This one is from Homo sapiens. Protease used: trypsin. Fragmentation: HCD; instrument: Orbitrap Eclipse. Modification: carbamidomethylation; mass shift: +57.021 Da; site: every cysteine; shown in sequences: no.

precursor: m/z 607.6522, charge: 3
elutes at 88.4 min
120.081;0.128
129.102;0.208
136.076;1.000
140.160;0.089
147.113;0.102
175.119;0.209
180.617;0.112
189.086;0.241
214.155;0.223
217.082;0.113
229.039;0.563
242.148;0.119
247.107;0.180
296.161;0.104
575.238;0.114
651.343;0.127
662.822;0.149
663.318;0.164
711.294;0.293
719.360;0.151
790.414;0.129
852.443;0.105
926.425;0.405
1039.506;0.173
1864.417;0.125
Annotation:
136.076 immonium Y
175.119 y1
214.155 a2
242.148 b2
296.161 b3-NH3
651.343 b7-H2O
662.822 y11++
663.318 y11++ isotope
711.294 y5
719.360 y12++
790.414 y14++
926.425 y7
1039.506 y8
Rank 1: QLAALGDILSKYEEDR (confidence 0.90)
Formula: C79H129N21O28; Theoretical neutral mass: 1819.9316 Da; Precursor mass error: +1.7 ppm; Share of listed intensity explained: 61%; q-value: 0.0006; From protein: Rho guanine nucleotide exchange factor 11 (ARHGEF11, O15085); Residues: 453-468; Protein's organism: Homo sapiens